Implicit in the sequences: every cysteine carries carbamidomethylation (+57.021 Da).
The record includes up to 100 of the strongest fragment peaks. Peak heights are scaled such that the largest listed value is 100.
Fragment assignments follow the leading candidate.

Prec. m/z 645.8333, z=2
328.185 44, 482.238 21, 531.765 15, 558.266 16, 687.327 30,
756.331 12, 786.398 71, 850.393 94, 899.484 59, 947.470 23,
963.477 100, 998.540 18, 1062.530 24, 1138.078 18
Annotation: {"y5": 687.327, "y6": 850.393, "y7": 963.477, "y7 2+": 482.238, "y8": 1062.530, "y8 2+": 531.765, "b3": 328.185, "y8-CH4SO": 998.540}
Putative peptide: DLVIYEM(ox)HVR
Confidence: 90%
Modifications: oxidation on M7; Molecular formula: C57H91N15O17S; Theoretical neutral mass: 1289.6438 Da; Order not fixed by the main ion series: D1-L2, E6-R10

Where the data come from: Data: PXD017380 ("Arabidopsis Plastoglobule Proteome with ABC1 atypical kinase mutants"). organism=Arabidopsis thaliana. The sample: strain: Col-0; time: 2.5 weeks growth; medium: soil, 16 hour photoperiod. Proteins were proteolysed with trypsin. Instrument: Q Exactive.